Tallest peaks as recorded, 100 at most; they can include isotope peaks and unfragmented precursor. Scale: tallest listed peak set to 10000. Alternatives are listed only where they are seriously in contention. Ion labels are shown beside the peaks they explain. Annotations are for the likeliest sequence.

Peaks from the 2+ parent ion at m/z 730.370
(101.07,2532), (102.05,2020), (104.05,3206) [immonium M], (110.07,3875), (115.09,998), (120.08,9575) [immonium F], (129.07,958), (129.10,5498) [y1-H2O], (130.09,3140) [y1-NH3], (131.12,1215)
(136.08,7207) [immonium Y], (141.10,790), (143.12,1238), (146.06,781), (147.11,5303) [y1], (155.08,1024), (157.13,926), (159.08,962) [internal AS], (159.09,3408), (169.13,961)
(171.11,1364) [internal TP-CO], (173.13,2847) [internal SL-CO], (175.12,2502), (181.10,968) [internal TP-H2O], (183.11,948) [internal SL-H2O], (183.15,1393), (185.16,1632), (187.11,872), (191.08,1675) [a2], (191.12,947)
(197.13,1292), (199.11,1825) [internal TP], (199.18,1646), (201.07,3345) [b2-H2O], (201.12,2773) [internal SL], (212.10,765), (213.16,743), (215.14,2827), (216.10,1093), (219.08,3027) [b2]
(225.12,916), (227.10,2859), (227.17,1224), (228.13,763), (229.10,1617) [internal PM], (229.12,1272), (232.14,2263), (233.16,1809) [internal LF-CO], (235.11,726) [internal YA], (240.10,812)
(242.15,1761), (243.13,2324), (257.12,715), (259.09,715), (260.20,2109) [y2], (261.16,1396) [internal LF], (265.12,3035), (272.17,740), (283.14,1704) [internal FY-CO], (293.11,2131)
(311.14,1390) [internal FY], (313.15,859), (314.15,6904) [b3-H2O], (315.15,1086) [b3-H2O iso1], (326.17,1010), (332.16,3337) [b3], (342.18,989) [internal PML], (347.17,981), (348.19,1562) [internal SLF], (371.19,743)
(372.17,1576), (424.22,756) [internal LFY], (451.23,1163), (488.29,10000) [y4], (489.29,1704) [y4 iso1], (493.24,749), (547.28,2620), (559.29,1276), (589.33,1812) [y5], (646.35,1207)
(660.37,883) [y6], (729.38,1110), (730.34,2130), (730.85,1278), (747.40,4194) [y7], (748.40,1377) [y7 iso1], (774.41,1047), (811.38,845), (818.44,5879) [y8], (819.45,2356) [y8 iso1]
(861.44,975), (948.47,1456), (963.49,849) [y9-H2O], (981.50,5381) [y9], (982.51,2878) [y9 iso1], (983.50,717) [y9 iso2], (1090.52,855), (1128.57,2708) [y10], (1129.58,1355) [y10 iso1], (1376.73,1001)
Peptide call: MSLFYASATPMLK, secure, 99%
Modifications: none
Molecular formula: C67H106N14O18S2
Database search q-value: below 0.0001
Taxon: Sparus aurata
Order not shown by the fragments: M1-S2, P10-M11
Likely also present: EYIPTVFDNYSSQVTVDGR, 3+, precursor 730.68. Ions: y1 175.12, y2 232.14, b2 293.11, y3 347.17, y5 547.28, y6 646.35, y7 774.41, y8 861.44, y9 948.47

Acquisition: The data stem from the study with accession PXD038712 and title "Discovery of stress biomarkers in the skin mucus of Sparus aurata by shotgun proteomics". Taxonomy: Sparus aurata. Recorded for this sample: material: skin mucus; treatment: hypoxia. Digestion of the proteins employed trypsin. Instrument = Q Exactive.